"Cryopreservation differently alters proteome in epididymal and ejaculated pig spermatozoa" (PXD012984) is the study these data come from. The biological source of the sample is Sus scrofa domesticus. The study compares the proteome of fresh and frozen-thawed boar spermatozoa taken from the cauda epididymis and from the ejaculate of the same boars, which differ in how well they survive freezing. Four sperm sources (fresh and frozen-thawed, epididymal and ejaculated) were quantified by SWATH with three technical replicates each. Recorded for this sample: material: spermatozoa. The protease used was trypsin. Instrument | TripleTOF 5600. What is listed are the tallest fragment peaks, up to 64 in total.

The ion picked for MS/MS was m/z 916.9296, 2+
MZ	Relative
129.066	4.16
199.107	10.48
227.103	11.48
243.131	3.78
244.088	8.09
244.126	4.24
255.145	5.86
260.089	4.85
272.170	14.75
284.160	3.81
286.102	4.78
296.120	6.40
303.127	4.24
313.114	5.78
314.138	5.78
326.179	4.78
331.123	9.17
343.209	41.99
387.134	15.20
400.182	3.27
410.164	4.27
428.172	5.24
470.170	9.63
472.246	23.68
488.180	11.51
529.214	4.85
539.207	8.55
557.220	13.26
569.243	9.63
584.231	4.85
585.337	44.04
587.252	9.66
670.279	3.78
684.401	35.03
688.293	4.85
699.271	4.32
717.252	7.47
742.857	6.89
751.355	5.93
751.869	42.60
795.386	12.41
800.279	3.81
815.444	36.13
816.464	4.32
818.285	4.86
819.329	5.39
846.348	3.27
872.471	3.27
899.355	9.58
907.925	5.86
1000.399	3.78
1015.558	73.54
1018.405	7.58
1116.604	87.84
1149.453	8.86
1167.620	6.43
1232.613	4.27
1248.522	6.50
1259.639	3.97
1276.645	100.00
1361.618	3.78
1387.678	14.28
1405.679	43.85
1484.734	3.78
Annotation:
272.170: y_2
343.209: y_3
472.246: y_4
585.337: y_5
684.401: y_6
815.444: y_7
1015.558: y_9
1116.604: y_10
1276.645: y_11
1405.679: y_12
751.869: y_13++
795.386: y_14++
129.066: b_2
244.088: b_3
331.123: b_4
428.172: b_5
557.220: b_6
717.252: b_7
818.285: b_8
1018.405: b_10
1149.453: b_11
1248.522: b_12
1361.618: b_13
255.145: y_2-NH3
326.179: y_3-NH3
1387.678: y_12-H2O
1484.734: y_13-H2O
742.857: y_13-H2O++
313.114: b_4-H2O
410.164: b_5-H2O
539.207: b_6-H2O
800.279: b_8-H2O
899.355: b_9-H2O
1000.399: b_10-H2O
303.127: a_4
400.182: a_5
907.925: precursor-H2O++
199.107: internal-PE-CO
227.103: internal-PE
243.131: internal-LE
260.089: internal-GDS
387.134: internal-PEC[+57.0215]
488.180: internal-PEC[+57.0215]T
587.252: internal-PEC[+57.0215]TV
688.293: internal-PEC[+57.0215]TVT
Candidate peptides:
  AGDSPEC[+57.0215]TVTMVLEAPR	99%
Modified residues: carbamidomethylation on C7 | Molecular formula: C75H125N21O28S2 | Calculated monoisotopic mass: 1831.8444 Da | Precursor error: +0.1 ppm | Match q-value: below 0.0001 | Measured neutral mass: 1831.845 Da